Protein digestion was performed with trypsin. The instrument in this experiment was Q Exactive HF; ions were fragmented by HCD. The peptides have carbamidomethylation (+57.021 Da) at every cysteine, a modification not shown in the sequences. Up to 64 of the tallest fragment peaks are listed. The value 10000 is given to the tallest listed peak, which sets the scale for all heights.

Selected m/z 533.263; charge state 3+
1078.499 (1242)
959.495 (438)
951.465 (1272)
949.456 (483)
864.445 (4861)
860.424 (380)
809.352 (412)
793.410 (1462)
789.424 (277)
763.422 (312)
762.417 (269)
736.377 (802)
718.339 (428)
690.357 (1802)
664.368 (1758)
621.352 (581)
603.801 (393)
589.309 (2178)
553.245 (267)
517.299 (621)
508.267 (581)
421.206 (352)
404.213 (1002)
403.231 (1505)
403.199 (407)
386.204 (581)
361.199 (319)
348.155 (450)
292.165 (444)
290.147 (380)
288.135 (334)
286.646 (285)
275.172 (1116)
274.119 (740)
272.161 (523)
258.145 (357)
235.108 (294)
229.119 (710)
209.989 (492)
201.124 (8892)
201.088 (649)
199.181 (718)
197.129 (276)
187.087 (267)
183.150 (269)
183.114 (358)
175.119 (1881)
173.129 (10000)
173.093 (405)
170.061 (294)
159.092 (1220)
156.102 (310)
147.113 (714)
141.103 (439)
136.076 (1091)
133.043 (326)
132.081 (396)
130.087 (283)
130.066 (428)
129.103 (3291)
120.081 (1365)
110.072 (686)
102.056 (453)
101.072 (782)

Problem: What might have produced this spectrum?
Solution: DIYKECVTWLDR (99%)

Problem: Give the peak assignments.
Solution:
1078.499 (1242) y8
959.495 (438) n/a
951.465 (1272) n/a
949.456 (483) y7
864.445 (4861) n/a
860.424 (380) n/a
809.352 (412) b6
793.410 (1462) n/a
789.424 (277) y6
763.422 (312) n/a
762.417 (269) n/a
736.377 (802) n/a
718.339 (428) n/a
690.357 (1802) y5
664.368 (1758) n/a
621.352 (581) n/a
603.801 (393) y9(2+)
589.309 (2178) y4
553.245 (267) n/a
517.299 (621) n/a
508.267 (581) n/a
421.206 (352) internal YKE
404.213 (1002) n/a
403.231 (1505) y3
403.199 (407) internal YKE-H2O
386.204 (581) y3-NH3
361.199 (319) n/a
348.155 (450) n/a
292.165 (444) n/a
290.147 (380) y2
288.135 (334) n/a
286.646 (285) y4-NH3(2+)
275.172 (1116) n/a
274.119 (740) n/a
272.161 (523) n/a
258.145 (357) n/a
235.108 (294) n/a
229.119 (710) b2
209.989 (492) n/a
201.124 (8892) a2
201.088 (649) n/a
199.181 (718) n/a
197.129 (276) n/a
187.087 (267) n/a
183.150 (269) n/a
183.114 (358) n/a
175.119 (1881) y1
173.129 (10000) n/a
173.093 (405) n/a
170.061 (294) n/a
159.092 (1220) imm. W
156.102 (310) n/a
147.113 (714) n/a
141.103 (439) n/a
136.076 (1091) imm. Y
133.043 (326) imm. C(cam)
132.081 (396) n/a
130.087 (283) n/a
130.066 (428) n/a
129.103 (3291) n/a
120.081 (1365) n/a
110.072 (686) n/a
102.056 (453) imm. E
101.072 (782) n/a